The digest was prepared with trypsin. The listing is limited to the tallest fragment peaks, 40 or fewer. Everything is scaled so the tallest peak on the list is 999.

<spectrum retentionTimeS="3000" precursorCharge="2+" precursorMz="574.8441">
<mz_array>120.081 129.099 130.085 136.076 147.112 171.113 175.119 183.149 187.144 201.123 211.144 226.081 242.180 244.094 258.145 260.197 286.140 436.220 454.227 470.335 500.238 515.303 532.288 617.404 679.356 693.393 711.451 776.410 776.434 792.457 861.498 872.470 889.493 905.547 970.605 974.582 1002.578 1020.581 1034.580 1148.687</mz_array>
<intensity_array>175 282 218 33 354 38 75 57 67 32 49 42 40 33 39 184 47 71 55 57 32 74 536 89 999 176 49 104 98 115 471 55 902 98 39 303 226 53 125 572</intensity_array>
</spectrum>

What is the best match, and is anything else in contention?
RIFDFPLIK
Confidence: 99%

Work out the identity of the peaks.
b5 (679.356) | b7 (889.493) | prec (1148.687) | b4 (532.288) | a7 (861.498) | y1 (147.112) | a8 (974.582) | b8 (1002.578) | y1-NH3 (130.085) | y2 (260.197) | F immonium (120.081) | b6 (776.410) | y5 (617.404) | y4 (470.335) | internal PL-CO (183.149) | b7-NH3 (872.470) | internal PL (211.144)